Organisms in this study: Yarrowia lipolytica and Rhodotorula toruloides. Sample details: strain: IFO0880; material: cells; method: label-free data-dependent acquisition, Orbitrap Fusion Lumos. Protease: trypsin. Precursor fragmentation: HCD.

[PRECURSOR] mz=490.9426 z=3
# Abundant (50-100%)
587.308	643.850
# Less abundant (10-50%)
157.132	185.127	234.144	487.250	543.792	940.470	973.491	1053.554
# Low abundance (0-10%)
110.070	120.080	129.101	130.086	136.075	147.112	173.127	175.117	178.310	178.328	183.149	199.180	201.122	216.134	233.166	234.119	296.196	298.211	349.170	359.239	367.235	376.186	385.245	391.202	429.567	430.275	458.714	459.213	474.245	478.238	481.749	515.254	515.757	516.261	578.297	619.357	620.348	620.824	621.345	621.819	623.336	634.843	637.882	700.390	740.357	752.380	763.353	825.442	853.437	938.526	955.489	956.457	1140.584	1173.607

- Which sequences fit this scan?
  ALLSLPIREEDSK (0.99)

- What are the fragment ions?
  * 129.101 = y(1)-H2O
* 130.086 = y(1)-NH3
* 147.112 = y(1)
* 157.132 = a(2)
* 173.127 = int. LS-CO
* 185.127 = b(2)
* 201.122 = int. LS
* 216.134 = y(2)-H2O
* 234.144 = y(2)
* 298.211 = b(3)
* 349.170 = y(3)
* 367.235 = b(4)-H2O
* 385.245 = b(4)
* 429.567 = y(11) 3+
* 487.250 = y(8) 2+
* 543.792 = y(9) 2+
* 578.297 = y(10)-H2O 2+
* 587.308 = y(10) 2+
* 634.843 = y(11)-H2O 2+
* 643.850 = y(11) 2+
* 700.390 = y(12) 2+
* 740.357 = int. PIREED
* 763.353 = y(6)
* 955.489 = y(8)-H2O
* 956.457 = y(8)-NH3
* 973.491 = y(8)
* 1173.607 = y(10)